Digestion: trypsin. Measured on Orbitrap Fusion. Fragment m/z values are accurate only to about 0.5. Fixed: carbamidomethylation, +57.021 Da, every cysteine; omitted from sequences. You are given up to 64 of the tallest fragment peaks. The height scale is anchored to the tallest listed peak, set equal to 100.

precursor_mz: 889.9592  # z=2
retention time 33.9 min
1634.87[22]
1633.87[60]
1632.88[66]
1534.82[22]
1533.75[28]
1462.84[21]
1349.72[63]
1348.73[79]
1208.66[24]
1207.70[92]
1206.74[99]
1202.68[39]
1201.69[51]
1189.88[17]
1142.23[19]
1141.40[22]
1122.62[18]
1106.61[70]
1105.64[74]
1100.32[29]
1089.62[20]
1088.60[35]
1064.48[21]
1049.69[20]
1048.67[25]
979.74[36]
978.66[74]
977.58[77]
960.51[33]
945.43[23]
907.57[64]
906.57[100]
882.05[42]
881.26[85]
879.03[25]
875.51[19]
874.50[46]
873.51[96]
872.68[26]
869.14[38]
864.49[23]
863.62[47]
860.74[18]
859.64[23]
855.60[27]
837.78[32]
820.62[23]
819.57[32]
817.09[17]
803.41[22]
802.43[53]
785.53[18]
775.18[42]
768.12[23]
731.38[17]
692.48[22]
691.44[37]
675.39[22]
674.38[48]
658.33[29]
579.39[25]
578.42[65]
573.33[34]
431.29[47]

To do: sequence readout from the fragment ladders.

The uncharged mass of the precursor at m/z 889.9592 (2+) is 1777.904 Da.

With water plus a proton (19.018) as the starting point, the y ladder from the C-terminus reads:
y? 431.29: +412.27 = an unread stretch
y? 578.42: +147.13 = F
y? 691.44: +113.02 = L/I
y? 819.57: +128.13 = K/Q
y? 906.57: +87.00 = S
y? 977.58: +71.01 = A
y? 1048.67: +71.09 = A
y? 1105.64: +56.97 = G
y? 1206.74: +101.10 = T
From the final y ion to the whole peptide (MH+): 572.17 = an unread stretch

b fragments, read from the N-terminus, starting with one proton (1.007):
b? 573.33: +572.32 = an unread stretch
b? 674.38: +101.05 = T
b? 731.38: +57.00 = G
b? 802.43: +71.05 = A
b? 873.51: +71.08 = A
b? 960.51: +87.00 = S
b? 1088.60: +128.09 = K/Q
b? 1201.69: +113.09 = L/I
b? 1348.73: +147.04 = F
b? 1462.84: +114.11 = N
b? 1533.75: +70.91 = A
b? 1632.88: +99.13 = V
From the last b ion to the whole peptide (MH+ - H2O): 128.02 = K/Q

Result: [gap 572.32]TGAAS(K/Q)LFNAV(K/Q), incomplete where a mass is shown. Mass does not tell L from I, so L stands for either.

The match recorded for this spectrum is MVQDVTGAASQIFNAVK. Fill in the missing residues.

572.32 = MVQDV (calculated 572.263)
The peptide's calculated mass is 1777.903 Da.

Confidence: firm, 99%
Labelled peaks:
  431.29 y4+
  573.33 b5+
  578.42 y5+
  579.39 y5+ iso1
  674.38 b6+
  675.39 b6+ iso1
  691.44 y6+
  731.38 b7+
  775.18 y15++
  802.43 b8+
  803.41 b8+ iso1
  819.57 y7+
  873.51 b9+
  874.50 b9+ iso1
  881.26 precursor-H2O++
  906.57 y8+
  907.57 y8+ iso1
  960.51 b10+
  977.58 y9+
  1048.67 y10+
  1049.69 y10+ iso1
  1088.60 b11+
  1089.62 b11+ iso1
  1105.64 y11+
  1201.69 b12+
  1202.68 b12+ iso1
  1206.74 y12+
  1207.70 y12+ iso1
  1348.73 b13+
  1349.72 b13+ iso1
  1462.84 b14+
  1533.75 b15+
  1534.82 b15+ iso1
  1632.88 b16+
  1633.87 b16+ iso1